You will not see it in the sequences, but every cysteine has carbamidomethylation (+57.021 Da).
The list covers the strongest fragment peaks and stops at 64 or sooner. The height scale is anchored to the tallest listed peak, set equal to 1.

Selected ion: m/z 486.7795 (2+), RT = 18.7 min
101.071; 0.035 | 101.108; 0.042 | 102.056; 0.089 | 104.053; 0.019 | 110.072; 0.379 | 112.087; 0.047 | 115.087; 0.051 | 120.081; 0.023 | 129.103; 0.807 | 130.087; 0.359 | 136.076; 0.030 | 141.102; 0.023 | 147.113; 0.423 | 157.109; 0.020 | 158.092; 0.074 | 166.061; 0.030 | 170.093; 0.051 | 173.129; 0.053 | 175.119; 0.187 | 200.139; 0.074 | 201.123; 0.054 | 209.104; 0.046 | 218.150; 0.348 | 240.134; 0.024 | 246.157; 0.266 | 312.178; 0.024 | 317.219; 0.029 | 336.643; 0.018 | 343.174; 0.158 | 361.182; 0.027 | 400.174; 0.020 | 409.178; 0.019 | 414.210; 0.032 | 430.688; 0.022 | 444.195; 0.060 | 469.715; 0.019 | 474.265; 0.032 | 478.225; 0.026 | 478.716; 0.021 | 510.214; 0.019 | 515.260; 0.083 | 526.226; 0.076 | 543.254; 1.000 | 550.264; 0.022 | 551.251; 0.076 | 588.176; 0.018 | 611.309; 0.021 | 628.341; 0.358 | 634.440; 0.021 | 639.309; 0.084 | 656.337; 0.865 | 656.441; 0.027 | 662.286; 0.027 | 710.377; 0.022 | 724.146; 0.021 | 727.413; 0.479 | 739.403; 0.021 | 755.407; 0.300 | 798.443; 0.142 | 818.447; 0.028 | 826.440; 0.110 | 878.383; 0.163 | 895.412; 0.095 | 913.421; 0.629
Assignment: RADAELVAK
ID confidence: 0.99
Elemental formula: C41H73N13O14
Calculated monoisotopic mass: 971.5400 Da
Intensity explained: 68%
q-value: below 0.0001
Source protein: Glutamate racemase (murI, A0AA87NQK6)
Location: 141-149
Order not shown by the fragments: R1-D3
Peaks accounted for: b5 = 543.254; b6 = 656.337; y1-H2O = 129.103; a7 = 727.413; y1 = 147.113; y1-NH3 = 130.087; a6 = 628.341; y2 = 218.150; b7 = 755.407; b3 = 343.174; y8-H2O = 798.443; b8 = 826.440; immonium E = 102.056; b6-NH3 = 639.309; a5 = 515.260; b5-NH3 = 526.226; y2-H2O = 200.139; y2-NH3 = 201.123; immonium R-NH3 = 112.087; immonium K = 101.108; b4 = 414.210; y3 = 317.219

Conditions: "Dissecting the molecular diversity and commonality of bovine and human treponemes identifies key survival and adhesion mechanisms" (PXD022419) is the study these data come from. Conditions of this sample: material: cell pellet. Enzyme: trypsin. Which instrument? Q Exactive.